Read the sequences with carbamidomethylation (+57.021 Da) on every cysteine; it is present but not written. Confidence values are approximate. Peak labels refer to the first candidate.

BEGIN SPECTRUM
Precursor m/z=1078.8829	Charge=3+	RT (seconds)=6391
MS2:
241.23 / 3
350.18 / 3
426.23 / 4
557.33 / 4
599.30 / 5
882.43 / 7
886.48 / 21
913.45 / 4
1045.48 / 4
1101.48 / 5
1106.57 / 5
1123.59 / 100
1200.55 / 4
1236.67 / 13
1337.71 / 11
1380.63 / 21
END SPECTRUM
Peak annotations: 426.23 -> b4-H2O, 557.33 -> b5, 599.30 -> y4, 886.48 -> b8, 913.45 -> y7, 1106.57 -> y9-NH3, 1123.59 -> y9, 1236.67 -> y10, 1337.71 -> y11
Possible peptides:
- KDVTLTLDPADTNNVDGQTIPLNTVFNYR - 0.90
Chemical formula: C141H224N38O49 | Theoretical neutral mass: 3233.6204 Da | Precursor mass error: +2.0 ppm | Explained intensity: 78% | Bond coverage: 7 of 28 | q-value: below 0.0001 | Observed mass: 3233.627 Da | Residues the ladder does not order: K1-L5, T6-D8, P9-Q18, P21-L22, N23-V25, F26-R29

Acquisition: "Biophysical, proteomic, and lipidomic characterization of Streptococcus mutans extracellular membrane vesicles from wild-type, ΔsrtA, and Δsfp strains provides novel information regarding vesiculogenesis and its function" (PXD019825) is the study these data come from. The specimen is from Streptococcus mutans serotype C. Sample conditions: material: cytoplasmic membrane; medium: Terleckyj defined medium; genotype: srtA deletion. Proteins were cut into peptides with trypsin. The measurements were made on Q Exactive HF.